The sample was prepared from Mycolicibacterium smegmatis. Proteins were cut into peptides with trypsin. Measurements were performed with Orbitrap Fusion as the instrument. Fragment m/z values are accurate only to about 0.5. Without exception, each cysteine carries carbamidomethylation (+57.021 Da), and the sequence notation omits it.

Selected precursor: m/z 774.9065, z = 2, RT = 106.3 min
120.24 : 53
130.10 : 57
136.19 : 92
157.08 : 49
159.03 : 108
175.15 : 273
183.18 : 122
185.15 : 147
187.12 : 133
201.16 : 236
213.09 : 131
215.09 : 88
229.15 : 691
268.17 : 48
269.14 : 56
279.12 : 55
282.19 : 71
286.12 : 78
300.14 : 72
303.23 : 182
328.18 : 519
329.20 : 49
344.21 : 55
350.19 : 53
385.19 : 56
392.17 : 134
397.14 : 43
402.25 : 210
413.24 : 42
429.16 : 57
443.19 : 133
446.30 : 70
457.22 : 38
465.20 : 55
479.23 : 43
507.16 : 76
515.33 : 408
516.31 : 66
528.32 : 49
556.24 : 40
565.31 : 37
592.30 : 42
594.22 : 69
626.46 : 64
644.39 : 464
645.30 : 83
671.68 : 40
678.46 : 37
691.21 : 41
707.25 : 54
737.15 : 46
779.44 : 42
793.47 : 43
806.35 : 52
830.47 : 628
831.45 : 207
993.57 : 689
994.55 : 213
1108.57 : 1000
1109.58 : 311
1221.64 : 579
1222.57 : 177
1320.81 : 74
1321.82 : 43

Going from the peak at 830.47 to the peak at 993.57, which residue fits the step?
Spacing 163.10 -> tyrosine (Y), residue mass 163.06.

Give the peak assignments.
y1 +R 175.15; y2 +Q 303.23; y3 +V 402.25; y4 +L 515.33; y5 +E 644.39; y6 +W 830.47; y7 +Y 993.57; y8 +D 1108.57; y9 +L 1221.64; y10 +V 1320.81; b2 +LD 229.15; b3 +V 328.18; b5 +LD 556.24; y1-H2O 157.08; y2-NH3 286.12; y3-NH3 385.19; y5-H2O 626.46; a2 201.16; a3 300.14; a4 413.24; a5 528.32; imm. Y 136.19; imm. W 159.03; y4 isotope 516.31; y5 isotope 645.30; y6 isotope 831.45; y7 isotope 994.55; y8 isotope 1109.58; y9 isotope 1222.57; y10 isotope 1321.82

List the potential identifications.
- LDVLDYWELVQR (confidence 99%)